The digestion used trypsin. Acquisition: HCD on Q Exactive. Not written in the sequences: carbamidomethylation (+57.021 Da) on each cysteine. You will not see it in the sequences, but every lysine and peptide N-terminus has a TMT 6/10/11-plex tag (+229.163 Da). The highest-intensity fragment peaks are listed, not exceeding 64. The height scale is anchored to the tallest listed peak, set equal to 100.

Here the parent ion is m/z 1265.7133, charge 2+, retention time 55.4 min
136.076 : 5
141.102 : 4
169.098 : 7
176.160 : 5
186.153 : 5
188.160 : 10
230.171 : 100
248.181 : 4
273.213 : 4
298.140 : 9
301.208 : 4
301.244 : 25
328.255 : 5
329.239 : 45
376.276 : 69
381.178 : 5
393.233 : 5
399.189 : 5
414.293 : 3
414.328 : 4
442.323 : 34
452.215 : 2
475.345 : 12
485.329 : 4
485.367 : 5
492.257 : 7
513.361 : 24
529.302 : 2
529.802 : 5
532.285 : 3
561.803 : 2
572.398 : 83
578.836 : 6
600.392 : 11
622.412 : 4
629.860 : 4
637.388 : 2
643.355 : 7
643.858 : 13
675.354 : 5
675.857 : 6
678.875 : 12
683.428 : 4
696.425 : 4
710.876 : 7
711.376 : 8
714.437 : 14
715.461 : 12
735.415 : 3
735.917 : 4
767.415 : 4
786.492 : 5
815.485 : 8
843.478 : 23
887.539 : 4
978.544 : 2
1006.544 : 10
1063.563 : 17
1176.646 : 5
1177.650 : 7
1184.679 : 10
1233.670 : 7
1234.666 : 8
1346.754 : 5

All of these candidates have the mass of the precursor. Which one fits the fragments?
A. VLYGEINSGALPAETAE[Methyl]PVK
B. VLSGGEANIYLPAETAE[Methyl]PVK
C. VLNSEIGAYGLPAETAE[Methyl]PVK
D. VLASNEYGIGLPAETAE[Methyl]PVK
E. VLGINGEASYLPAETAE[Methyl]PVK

Result: D, VLASNEYGIGLPAETAE[Methyl]PVK. Matched b and y ion counts: 11 for A, 12 for B, 12 for C, 18 for D and 11 for E.

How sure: highly likely
Annotation: 376.276 y1 +K, 475.345 y2 +V, 572.398 y3 +P, 715.461 y4 +E[Methyl], 786.492 y5 +A, 887.539 y6 +T, 1184.679 y9 +PAE, 329.239 b1 +V, 442.323 b2 +L, 513.361 b3 +A, 600.392 b4 +S, 714.437 b5 +N, 843.478 b6 +E, 1006.544 b7 +Y, 1063.563 b8 +G, 1176.646 b9 +I, 1233.670 b10 +G, 1346.754 b11 +L, 696.425 b5-H2O, 301.244 a1, 414.328 a2, 485.367 a3, 815.485 a6, 978.544 a7, 141.102 internal-PA-CO, 169.098 internal-PA, 298.140 internal-PAE, 399.189 internal-PAET, 136.076 immonium Y, 230.171 whole tag, 1177.650 b9 M+1, 1234.666 b10 M+1